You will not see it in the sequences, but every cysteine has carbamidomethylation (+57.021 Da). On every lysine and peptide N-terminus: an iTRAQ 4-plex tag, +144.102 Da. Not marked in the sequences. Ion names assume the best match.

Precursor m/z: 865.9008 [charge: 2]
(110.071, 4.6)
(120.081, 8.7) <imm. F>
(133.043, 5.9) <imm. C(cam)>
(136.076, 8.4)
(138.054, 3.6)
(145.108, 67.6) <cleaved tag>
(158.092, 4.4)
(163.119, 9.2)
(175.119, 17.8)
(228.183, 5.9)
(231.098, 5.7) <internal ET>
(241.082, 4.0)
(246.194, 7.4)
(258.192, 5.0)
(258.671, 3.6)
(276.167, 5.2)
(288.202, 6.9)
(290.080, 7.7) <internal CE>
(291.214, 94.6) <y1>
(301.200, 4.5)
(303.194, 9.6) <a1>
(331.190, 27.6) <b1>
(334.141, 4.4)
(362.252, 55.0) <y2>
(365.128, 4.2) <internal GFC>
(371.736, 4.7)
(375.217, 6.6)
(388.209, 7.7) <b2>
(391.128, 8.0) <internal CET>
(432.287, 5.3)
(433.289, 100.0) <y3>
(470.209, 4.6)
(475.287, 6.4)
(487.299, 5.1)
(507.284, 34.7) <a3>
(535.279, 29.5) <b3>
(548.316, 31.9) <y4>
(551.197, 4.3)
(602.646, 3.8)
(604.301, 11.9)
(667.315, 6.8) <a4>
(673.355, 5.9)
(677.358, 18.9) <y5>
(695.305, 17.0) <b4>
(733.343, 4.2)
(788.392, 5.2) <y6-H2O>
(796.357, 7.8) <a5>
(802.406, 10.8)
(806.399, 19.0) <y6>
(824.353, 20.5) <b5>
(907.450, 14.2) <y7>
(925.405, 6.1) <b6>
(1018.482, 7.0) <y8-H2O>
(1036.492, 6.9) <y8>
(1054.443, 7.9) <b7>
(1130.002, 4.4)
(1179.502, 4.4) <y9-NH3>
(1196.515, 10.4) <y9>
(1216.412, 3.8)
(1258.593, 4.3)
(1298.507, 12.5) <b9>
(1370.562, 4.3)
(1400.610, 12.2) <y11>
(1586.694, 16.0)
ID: WGFCETEEDAAK, probability 99%
Modified residues: only the fixed ones
Calculated mass: 1729.7861 Da
Explained intensity: 77%
Bond coverage: 11 of 11
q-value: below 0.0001
Protein: Protein sel-1 homolog 1 (Sel1l, Q9Z2G6)
Position in protein: 161-172
Organism: Mus musculus
Observed mass: 1729.787 Da
Order not fixed by the main ion series: none

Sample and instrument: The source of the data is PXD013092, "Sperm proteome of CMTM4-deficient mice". Origin (species): Mus musculus. Protease for the digest: trypsin. Analysis was carried out on Q Exactive.